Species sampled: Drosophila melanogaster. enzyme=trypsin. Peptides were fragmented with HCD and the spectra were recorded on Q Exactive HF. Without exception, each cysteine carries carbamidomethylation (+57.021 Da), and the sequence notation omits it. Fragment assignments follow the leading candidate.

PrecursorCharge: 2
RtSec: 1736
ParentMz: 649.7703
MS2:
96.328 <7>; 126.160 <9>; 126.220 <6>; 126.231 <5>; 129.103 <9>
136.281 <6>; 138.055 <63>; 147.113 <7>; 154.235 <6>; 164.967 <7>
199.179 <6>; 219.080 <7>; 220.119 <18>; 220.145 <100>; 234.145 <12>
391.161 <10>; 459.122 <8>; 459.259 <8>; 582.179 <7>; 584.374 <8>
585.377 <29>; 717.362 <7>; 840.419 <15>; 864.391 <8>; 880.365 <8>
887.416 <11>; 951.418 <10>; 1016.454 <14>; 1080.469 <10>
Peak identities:
219.080 b2
582.179 b5
717.362 y6
864.391 y7
951.418 y8
1080.469 y9
Top hit: AM(ox)ESM(ox)IDNEAR (confidence 90%)
Molecular formula: C49H83N15O22S2 | Calculated monoisotopic mass: 1297.5279 Da | Error: -1.4 ppm | Explained intensity: 12% | Protein's organism: Drosophila melanogaster | Neutral mass: 1297.526 Da | Stretches of unproven order: A1-M2, I6-R11